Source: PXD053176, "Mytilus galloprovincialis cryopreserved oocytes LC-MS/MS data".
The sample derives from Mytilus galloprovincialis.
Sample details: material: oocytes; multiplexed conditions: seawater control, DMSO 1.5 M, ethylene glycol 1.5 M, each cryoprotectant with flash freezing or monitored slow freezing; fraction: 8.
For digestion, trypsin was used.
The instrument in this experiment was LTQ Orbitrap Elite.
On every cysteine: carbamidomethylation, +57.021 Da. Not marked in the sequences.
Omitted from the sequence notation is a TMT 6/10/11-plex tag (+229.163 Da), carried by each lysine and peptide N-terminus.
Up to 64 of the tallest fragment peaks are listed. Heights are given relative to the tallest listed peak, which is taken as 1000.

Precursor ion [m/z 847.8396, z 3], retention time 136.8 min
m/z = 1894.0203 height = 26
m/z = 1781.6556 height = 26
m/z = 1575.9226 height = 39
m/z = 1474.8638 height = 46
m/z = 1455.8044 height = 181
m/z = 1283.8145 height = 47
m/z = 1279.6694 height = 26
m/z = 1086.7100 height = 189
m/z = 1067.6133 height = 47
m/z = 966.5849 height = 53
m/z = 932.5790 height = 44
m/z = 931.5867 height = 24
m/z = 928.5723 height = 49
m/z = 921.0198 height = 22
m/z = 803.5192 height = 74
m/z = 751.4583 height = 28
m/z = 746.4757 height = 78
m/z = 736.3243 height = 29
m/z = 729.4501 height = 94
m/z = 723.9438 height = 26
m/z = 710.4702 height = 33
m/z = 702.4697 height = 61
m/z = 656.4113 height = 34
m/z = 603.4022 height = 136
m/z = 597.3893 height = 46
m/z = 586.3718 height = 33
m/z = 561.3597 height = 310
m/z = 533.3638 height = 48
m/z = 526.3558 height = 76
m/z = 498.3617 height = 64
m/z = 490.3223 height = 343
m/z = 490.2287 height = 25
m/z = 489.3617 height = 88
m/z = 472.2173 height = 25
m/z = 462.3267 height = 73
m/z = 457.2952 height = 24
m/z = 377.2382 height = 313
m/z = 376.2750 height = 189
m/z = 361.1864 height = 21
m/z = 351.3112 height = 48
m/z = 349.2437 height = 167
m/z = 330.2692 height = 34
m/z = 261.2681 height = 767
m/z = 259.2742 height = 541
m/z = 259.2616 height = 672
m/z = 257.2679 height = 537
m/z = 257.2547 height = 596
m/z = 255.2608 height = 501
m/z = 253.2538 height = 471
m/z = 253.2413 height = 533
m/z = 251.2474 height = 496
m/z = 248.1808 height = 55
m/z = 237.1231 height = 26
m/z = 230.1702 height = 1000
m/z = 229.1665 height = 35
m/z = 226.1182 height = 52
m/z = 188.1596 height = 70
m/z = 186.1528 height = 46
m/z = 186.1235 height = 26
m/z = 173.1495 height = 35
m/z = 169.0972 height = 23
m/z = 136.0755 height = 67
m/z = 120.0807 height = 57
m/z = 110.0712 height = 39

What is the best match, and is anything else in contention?
FLAPAKPGAYTYTVNLK (0.99)

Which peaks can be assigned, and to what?
m/z 376.2750: y1 +K
m/z 489.3617: y2 +L
m/z 603.4022: y3 +N
m/z 702.4697: y4 +V
m/z 803.5192: y5 +T
m/z 966.5849: y6 +Y
m/z 1455.8044: y11
m/z 377.2382: b1 +F
m/z 490.3223: b2 +L
m/z 561.3597: b3 +A
m/z 729.4501: b5 +PA
m/z 1086.7100: b6 +K
m/z 656.4113: b9(2+) +PGA
m/z 1575.9226: b11 +YT
m/z 586.3718: y3-17
m/z 349.2437: a1
m/z 462.3267: a2
m/z 533.3638: a3
m/z 226.1182: internal PGA
m/z 490.2287: internal PGAYT
m/z 526.3558: internal PAK
m/z 597.3893: internal APAK
m/z 120.0807: immonium F
m/z 136.0755: immonium Y
m/z 230.1702: intact tag

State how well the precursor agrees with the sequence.
That is an error of -0.2 ppm, since the calculated m/z is 847.8398.

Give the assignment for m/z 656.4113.
m/z 656.4113 = b9(2+); the first 9 residues (FLAPAKPGA), charge 2+.